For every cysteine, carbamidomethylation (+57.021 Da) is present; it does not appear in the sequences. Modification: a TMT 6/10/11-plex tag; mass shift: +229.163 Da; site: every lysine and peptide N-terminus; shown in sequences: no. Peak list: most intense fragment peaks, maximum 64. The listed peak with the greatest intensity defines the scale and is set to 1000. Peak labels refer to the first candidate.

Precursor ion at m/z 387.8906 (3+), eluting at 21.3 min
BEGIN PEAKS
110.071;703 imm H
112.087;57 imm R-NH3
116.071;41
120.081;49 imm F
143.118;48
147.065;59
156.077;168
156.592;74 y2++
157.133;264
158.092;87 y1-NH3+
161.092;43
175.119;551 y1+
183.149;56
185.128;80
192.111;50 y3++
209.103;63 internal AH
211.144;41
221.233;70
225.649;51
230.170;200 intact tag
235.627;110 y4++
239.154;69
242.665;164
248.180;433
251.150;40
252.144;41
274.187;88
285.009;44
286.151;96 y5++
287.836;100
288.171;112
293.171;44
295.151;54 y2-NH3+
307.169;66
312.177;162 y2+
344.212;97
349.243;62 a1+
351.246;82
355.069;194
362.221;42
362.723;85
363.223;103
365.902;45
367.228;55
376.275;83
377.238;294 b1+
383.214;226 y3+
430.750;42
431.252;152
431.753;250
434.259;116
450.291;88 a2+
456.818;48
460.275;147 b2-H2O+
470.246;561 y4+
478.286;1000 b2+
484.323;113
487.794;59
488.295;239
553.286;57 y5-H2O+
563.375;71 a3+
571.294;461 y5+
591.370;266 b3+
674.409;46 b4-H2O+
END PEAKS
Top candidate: FTITSAHR (prob. 99%)
Matched intensity: 58%; Bond coverage: 7 of 7; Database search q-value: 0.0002; Taxon: Oceanidesulfovibrio marinus; Neutral mass: 1160.650 Da

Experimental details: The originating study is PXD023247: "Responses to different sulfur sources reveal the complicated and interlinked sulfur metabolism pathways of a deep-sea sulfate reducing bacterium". The sample under study is from Oceanidesulfovibrio marinus. Sample conditions: run type: fraction series; strain: CS1; material: cells. Peptides were produced with trypsin as the protease. The instrument in this experiment was Q Exactive Plus; ions were fragmented by HCD.